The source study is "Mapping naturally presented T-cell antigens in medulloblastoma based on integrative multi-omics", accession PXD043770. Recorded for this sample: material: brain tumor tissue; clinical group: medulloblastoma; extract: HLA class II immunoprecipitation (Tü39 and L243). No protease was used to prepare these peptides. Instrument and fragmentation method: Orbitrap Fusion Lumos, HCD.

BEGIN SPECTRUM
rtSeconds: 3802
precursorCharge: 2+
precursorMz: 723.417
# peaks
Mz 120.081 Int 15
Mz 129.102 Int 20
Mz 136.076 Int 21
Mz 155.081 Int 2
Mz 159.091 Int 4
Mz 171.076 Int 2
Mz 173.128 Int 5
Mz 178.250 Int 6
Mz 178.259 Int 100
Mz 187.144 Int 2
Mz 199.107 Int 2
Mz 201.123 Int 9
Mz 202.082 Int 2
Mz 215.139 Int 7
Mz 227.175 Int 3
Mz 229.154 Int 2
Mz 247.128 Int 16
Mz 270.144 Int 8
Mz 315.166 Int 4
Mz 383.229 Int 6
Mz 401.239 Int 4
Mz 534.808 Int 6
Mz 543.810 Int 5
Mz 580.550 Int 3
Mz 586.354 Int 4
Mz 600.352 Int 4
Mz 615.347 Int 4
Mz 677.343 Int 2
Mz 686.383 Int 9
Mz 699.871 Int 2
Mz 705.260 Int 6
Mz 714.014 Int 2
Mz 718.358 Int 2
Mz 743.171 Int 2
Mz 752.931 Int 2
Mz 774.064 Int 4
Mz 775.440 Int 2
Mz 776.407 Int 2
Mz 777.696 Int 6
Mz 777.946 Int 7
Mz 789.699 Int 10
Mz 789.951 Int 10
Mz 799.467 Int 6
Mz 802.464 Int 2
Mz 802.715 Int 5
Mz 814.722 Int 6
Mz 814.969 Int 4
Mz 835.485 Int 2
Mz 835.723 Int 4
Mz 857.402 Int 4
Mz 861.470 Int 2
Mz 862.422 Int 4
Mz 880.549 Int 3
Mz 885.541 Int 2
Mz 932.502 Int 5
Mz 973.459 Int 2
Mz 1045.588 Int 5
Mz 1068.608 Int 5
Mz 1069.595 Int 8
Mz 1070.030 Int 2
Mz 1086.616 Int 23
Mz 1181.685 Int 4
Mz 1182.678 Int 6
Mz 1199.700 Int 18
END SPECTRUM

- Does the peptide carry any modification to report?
  No modifications to list.

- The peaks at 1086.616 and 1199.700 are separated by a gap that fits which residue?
  The observed gap, 113.084, agrees with the residue mass of leucine or isoleucine (L/I), 113.084.

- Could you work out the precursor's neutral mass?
  1444.819 Da, from (m/z − 1.00728) × 2.

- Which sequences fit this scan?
  LSSILAKTASNIID - 99%

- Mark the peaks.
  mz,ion
247.128,y2
861.470,y8
932.502,y9
1045.588,y10
201.123,b2
401.239,b4
885.541,b9
1086.616,b11
543.810,b11(2+)
1199.700,b12
600.352,b12(2+)
270.144,b3-18
383.229,b4-18
1068.608,b11-18
1069.595,b11-17
534.808,b11-18(2+)
1181.685,b12-18
1182.678,b12-17
173.128,a2
315.166,internal SNI

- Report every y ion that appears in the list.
  y2, y8, y9 and y10.